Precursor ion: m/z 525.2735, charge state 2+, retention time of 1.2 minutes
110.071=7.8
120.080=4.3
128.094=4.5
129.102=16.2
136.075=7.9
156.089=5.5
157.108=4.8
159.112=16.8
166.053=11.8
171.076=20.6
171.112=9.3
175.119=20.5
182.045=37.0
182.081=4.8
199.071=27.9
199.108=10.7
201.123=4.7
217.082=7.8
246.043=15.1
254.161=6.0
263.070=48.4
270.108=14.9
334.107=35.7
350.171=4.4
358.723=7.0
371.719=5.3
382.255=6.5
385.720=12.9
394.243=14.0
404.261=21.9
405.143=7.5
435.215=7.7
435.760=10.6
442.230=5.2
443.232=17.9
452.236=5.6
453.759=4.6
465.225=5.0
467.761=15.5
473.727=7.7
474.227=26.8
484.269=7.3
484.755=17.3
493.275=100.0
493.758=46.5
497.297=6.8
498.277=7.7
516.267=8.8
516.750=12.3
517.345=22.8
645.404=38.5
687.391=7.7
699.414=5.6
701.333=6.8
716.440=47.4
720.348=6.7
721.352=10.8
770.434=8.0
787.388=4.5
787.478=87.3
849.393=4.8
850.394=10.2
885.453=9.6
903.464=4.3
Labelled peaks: [(175.119, "y1 +R"), (404.261, "y3 +TK"), (517.345, "y4 +I"), (645.404, "y5 +Q"), (716.440, "y6 +A"), (358.723, "y6²⁺"), (787.478, "y7 +A"), (394.243, "y7²⁺"), (467.761, "y8²⁺ +M[Oxidation]"), (263.070, "b2 +DM[Oxidation]"), (334.107, "b3 +A"), (405.143, "b4 +A"), (157.108, "y1-H2O"), (699.414, "y6-NH3"), (435.760, "y8-CH4SO²⁺"), (199.071, "b2-CH4SO"), (270.108, "b3-CH4SO"), (493.275, "precursor-CH4SO²⁺"), (516.267, "precursor-H2O²⁺")]
Likeliest peptide: DM[Oxidation]AAQITKR - 0.99
Modified residues: oxidation on M2 | Molecular formula: C42H76N14O15S | Theoretical neutral mass: 1048.5335 Da | Error: -1.0 ppm | Matched intensity: 53% | Bonds covered: 7 of 8 | Observed mass: 1048.532 Da

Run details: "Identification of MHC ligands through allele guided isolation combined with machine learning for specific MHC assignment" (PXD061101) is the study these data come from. The sample was obtained from Homo sapiens. The sample: strain: LP-1; material: cell line MHC class I immunopeptides; extract: 50% acetonitrile C18 elution. Undigested sample; no protease applied. Which instrument and fragmentation? Q Exactive and HCD.